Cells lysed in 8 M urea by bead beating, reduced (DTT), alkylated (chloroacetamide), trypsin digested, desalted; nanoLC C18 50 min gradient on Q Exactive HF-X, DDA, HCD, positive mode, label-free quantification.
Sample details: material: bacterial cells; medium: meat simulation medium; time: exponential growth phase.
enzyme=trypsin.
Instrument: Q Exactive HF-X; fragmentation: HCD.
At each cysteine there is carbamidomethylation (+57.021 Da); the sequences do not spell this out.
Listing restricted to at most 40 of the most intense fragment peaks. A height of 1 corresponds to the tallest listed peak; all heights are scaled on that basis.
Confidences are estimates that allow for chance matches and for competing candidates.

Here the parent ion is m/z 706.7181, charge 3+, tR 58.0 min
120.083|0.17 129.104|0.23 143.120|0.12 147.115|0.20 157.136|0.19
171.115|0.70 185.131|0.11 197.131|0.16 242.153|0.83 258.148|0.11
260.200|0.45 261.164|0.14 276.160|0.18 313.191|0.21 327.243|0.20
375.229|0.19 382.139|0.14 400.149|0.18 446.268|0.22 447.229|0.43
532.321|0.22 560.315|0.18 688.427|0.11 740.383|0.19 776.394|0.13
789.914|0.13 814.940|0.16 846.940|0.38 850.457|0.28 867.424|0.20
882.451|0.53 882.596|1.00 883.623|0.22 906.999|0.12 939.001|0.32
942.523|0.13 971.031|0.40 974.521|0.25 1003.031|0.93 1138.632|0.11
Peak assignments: y1 +K 147.115, y2 +E 276.160, y7 867.424, y12 2+ 740.383, y13 2+ +V 789.914, y14 2+ +N 846.940, y15 2+ +A 882.451, y16 2+ +L 939.001, y17 2+ +A 974.521, y18 2+ +G 1003.031, b2 +IG 171.115, b3 +A 242.153, b11 1138.632, y1-H2O 129.104, y2-H2O 258.148, y14-CH4SO 2+ 814.940, y15-CH4SO 2+ 850.457, y16-CH4SO 2+ 906.999, y17-CH4SO 2+ 942.523, y18-CH4SO 2+ 971.031, a2 143.120, internal-AL-CO 157.136, internal-AL 185.131, internal-NVV 313.191
Likeliest peptide: IGALANVVRDEITTM[Oxidation]LEEK
Conf.: 0.99
Elemental formula: C90H156N24O32S | Calculated monoisotopic mass: 2117.1038 Da | Error: +13.5 ppm | Bond coverage: 11 of 18 | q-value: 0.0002 | Taxon: Carnobacterium maltaromaticum | Precursor neutral mass: 2117.132 Da | Order taken from the database: V8-E11, T13-E17